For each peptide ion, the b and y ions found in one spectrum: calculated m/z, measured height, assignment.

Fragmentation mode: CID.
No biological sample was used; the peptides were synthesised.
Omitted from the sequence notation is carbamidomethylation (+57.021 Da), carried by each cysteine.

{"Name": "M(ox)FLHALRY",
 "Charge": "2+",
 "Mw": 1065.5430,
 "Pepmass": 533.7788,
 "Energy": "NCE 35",
 "peaks": [[182.081, 8, "y1"], [261.655, 2, "y4++"], [295.111, 26, "b2"], [330.185, 26, "y5++"], [338.182, 16, "y2"], [386.727, 18, "y6++"], [408.195, 42, "b3"], [443.242, 39, "b7++"], [451.266, 26, "y3"], [460.261, 7, "y7++"], [522.303, 59, "y4"], [545.254, 10, "b4"], [616.291, 10, "b5"], [659.362, 100, "y5"], [729.375, 9, "b6"], [772.446, 41, "y6"], [885.476, 8, "b7"], [919.515, 4, "y7"]]}

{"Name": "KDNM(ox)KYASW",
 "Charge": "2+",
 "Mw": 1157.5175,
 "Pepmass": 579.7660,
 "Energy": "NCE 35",
 "peaks": [[205.097, 58, "y1"], [244.129, 13, "b2"], [253.107, 2, "b4++"], [292.129, 100, "y2"], [317.155, 3, "b5++"], [327.666, 2, "y5++"], [358.172, 15, "b3"], [363.166, 6, "y3"], [398.687, 8, "b6++"], [401.184, 5, "y6++"], [434.205, 20, "b7++"], [458.205, 9, "y7++"], [477.721, 54, "b8++"], [505.208, 27, "b4"], [515.719, 14, "y8++"], [526.230, 19, "y4"], [633.302, 37, "b5"], [654.325, 17, "y5"], [796.366, 38, "b6"], [801.360, 5, "y6"], [867.403, 74, "b7"], [915.403, 30, "y7"], [954.435, 37, "b8"], [1030.430, 64, "y8"]]}

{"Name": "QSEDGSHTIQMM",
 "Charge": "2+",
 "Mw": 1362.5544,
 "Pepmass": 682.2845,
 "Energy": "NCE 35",
 "peaks": [[281.099, 4, "y2"], [345.140, 2, "b3"], [371.144, 3, "b7++"], [409.157, 2, "y3"], [517.189, 14, "b5"], [542.239, 7, "b10++"], [607.759, 7, "b11++"], [618.255, 100, "y11++"], [955.412, 3, "b9"], [1083.470, 4, "b10"]]}

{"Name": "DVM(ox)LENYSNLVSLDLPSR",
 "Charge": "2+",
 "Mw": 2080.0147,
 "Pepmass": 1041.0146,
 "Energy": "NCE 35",
 "peaks": [[359.204, 27, "y3"], [362.138, 3, "b3"], [472.288, 34, "y4"], [475.222, 2, "b4"], [587.315, 34, "y5"], [604.265, 5, "b5"], [700.399, 15, "y6"], [718.308, 2, "b6"], [787.431, 100, "y7"], [881.371, 13, "b7"], [886.499, 25, "y8"], [933.967, 3, "y16++"], [968.403, 5, "b8"], [999.583, 10, "y9"], [1082.446, 2, "b9"], [1113.626, 11, "y10"], [1195.530, 21, "b10"], [1200.658, 27, "y11"], [1294.598, 48, "b11"], [1363.722, 10, "y12"], [1381.630, 6, "b12"], [1477.765, 24, "y13"], [1494.714, 14, "b13"], [1606.807, 4, "y14"], [1609.741, 10, "b14"], [1719.891, 1, "y15"], [1722.825, 21, "b15"]]}

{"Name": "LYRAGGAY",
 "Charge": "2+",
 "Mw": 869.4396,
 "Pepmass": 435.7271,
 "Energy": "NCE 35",
 "peaks": [[182.081, 59, "y1"], [253.118, 9, "y2"], [277.155, 12, "b2"], [310.140, 3, "y3"], [345.190, 16, "b7++"], [367.161, 4, "y4"], [379.185, 4, "y7++"], [504.293, 6, "b4"], [561.314, 11, "b5"], [594.299, 47, "y6"], [618.336, 14, "b6"], [689.373, 100, "b7"], [757.363, 14, "y7"]]}

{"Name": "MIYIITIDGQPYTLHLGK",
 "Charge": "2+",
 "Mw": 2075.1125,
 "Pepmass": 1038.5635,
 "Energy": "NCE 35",
 "peaks": [[317.218, 3, "y3"], [408.195, 17, "b3"], [454.277, 11, "y4"], [521.279, 22, "b4"], [567.361, 6, "y5"], [634.363, 14, "b5"], [668.409, 9, "y6"], [721.886, 2, "y13++"], [735.411, 14, "b6"], [778.428, 5, "y14++"], [831.472, 14, "y7"], [834.970, 8, "y15++"], [848.495, 7, "b7"], [916.501, 16, "y16++"], [928.525, 100, "y8"], [963.522, 8, "b8"], [965.511, 1, "b17++"], [973.043, 2, "y17++"], [1020.543, 10, "b9"], [1056.584, 3, "y9"], [1113.605, 78, "y10"], [1148.602, 8, "b10"], [1228.632, 93, "y11"], [1341.716, 32, "y12"], [1408.718, 2, "b12"], [1442.764, 65, "y13"], [1509.766, 1, "b13"], [1555.848, 26, "y14"], [1622.850, 1, "b14"], [1668.932, 3, "y15"], [1759.909, 7, "b15"], [1872.993, 9, "b16"], [1930.014, 1, "b17"]]}

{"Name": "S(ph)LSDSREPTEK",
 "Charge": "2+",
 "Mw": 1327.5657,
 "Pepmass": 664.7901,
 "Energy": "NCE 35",
 "peaks": [[276.155, 4, "y2"], [281.090, 3, "b2"], [368.122, 2, "b3"], [377.203, 1, "y3"], [423.719, 54, "y7++"], [428.166, 1, "b7++"], [474.256, 47, "y4"], [481.233, 13, "y8++"], [483.149, 6, "b4"], [524.749, 89, "y9++"], [570.181, 2, "b5"], [581.291, 100, "y10++"], [591.737, 1, "b10++"], [603.298, 9, "y5"], [726.282, 5, "b6"], [759.400, 3, "y6"], [846.432, 35, "y7"], [855.324, 27, "b7"], [961.458, 7, "y8"], [1048.491, 2, "y9"], [1053.425, 2, "b9"], [1182.467, 11, "b10"]]}

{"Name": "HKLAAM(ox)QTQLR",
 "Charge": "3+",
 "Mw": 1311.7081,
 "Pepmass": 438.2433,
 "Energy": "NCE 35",
 "peaks": [[175.119, 4, "y1"], [259.158, 1, "y4++"], [266.161, 2, "b2"], [288.203, 6, "y2"], [334.681, 3, "b6++"], [379.245, 2, "b3"], [396.705, 6, "y6++"], [398.710, 5, "b7++"], [416.262, 12, "y3"], [432.224, 100, "y7++"], [450.282, 2, "b4"], [467.742, 2, "y8++"], [513.263, 3, "b9++"], [517.309, 21, "y4"], [521.319, 5, "b5"], [524.284, 3, "y9++"], [569.805, 3, "b10++"], [588.332, 6, "y10++"], [645.368, 21, "y5"], [668.355, 2, "b6"]]}

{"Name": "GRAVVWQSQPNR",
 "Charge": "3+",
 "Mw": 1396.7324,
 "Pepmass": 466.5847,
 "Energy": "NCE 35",
 "peaks": [[175.119, 3, "y1"], [193.611, 5, "y3++"], [242.156, 3, "b5++"], [257.640, 2, "y4++"], [289.162, 1, "y2"], [301.156, 13, "y5++"], [335.195, 53, "b6++"], [365.186, 11, "y6++"], [384.235, 4, "b4"], [386.215, 100, "y3"], [399.224, 72, "b7++"], [442.741, 28, "b8++"], [458.225, 23, "y7++"], [483.304, 21, "b5"], [506.770, 61, "b9++"], [507.759, 48, "y8++"], [514.273, 25, "y4"], [592.812, 2, "y10++"], [601.305, 53, "y5"], [612.318, 5, "b11++"], [669.383, 21, "b6"], [670.863, 5, "y11++"], [729.364, 32, "y6"], [797.442, 11, "b7"], [1012.532, 2, "b9"]]}